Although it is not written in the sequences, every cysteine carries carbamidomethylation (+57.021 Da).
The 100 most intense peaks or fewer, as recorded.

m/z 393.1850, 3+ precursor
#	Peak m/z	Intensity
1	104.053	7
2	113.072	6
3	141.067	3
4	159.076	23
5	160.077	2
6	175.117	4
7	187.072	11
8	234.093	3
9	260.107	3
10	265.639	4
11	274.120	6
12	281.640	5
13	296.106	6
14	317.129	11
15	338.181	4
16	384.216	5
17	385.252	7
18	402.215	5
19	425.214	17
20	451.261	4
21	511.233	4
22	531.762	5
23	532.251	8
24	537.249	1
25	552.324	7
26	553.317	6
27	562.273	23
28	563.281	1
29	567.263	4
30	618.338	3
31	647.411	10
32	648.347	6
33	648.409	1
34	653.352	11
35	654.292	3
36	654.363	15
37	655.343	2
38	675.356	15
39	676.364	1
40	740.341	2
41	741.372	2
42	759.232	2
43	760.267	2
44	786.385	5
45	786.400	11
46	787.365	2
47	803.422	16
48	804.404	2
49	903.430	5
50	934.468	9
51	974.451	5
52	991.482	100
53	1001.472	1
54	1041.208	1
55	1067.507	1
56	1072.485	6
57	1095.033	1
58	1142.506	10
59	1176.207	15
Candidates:
- DAGMQLHSYR (99%)
Mods: none; Elemental formula: C49H76N16O16S; Theoretical neutral mass: 1176.5346 Da; Precursor error: -1.2 ppm; Explained intensity: 59%; Bond coverage: 9 of 9; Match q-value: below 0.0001; Residues whose order the peaks leave open: none
Ions assigned: 991.48 [y8], 562.27 [y4], 159.08 [a2], 425.21 [y3], 803.42 [y6], 675.36 [y5], 317.13 [int(GMQ)], 187.07 [b2], 934.47 [y7], 104.05 [imm. M], 974.45 [y8-17], 531.76 [y9(2+)], 402.22 [y6(2+)], 281.64 [y4(2+)], 786.39 [y6-17], 338.18 [y2], 175.12 [y1], 260.11 [int(MQ)], 160.08 [a2 iso1], 563.28 [y4 iso1], 676.36 [y5 iso1]

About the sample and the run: Sampled organism(s): Sus scrofa domesticus. Conditions of this sample: material: spermatozoa. The protein sample was treated with trypsin for digestion. Instrument of acquisition: TripleTOF 5600.